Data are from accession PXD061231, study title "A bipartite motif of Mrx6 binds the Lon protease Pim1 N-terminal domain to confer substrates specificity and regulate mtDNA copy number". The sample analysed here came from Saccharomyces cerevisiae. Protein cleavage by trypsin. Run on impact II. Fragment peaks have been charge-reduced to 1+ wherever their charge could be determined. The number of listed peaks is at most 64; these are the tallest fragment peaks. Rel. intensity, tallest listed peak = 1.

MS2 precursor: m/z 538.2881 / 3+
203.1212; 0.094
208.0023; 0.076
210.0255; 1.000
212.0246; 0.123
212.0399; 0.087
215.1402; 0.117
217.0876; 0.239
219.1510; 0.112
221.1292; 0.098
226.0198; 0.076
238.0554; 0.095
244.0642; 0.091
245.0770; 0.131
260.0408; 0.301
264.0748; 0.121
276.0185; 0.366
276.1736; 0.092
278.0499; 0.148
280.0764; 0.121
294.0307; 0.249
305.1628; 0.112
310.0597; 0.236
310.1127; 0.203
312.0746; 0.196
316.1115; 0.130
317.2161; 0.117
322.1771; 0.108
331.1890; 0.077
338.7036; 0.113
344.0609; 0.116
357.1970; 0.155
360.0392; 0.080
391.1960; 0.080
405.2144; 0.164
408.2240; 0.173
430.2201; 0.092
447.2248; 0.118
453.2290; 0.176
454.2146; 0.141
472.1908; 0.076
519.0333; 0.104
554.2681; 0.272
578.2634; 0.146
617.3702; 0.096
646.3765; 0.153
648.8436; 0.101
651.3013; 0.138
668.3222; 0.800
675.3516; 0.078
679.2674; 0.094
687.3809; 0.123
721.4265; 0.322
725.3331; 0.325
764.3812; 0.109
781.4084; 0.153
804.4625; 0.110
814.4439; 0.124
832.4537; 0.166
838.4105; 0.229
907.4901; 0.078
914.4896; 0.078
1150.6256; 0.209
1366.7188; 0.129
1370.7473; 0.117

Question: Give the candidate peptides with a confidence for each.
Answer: VFKEISQLNTMFR, 99%

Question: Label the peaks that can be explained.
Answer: y3 = 453.23; y4 = 554.27; y5 = 668.32; y6 = 781.41; y11 = 1366.72; b5 = 617.37; b7 = 832.45; y2-17 = 305.16; y5-17 = 651.30; y6-17 = 764.38; y11-17^2 = 675.35; b6-17 = 687.38; b7-18 = 814.44; b7-17^2 = 408.22; a2 = 219.15; a7 = 804.46; int(FKE) = 405.21

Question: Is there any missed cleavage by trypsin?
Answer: It contains 1, located after K3.